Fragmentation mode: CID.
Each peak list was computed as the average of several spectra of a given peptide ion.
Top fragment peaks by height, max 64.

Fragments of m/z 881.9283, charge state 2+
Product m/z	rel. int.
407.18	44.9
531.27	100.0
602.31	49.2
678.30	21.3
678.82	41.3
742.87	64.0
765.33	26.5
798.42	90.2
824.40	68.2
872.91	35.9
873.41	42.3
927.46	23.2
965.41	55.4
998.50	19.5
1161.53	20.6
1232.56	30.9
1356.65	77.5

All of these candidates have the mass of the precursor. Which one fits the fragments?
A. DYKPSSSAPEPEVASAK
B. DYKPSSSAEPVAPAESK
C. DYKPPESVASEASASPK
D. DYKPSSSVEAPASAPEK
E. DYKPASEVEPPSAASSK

B fits best.

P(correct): 99%
Peaks accounted for: 407.18 = b3, 531.27 = y5, 602.31 = y6, 678.30 = b6, 678.82 = y14++, 742.87 = y15++, 765.33 = b7, 798.42 = y8, 824.40 = y16++, 872.91 = p-H2O++, 873.41 = p-NH3++, 927.46 = y9, 965.41 = b9, 998.50 = y10, 1161.53 = b11, 1232.56 = b12, 1356.65 = y14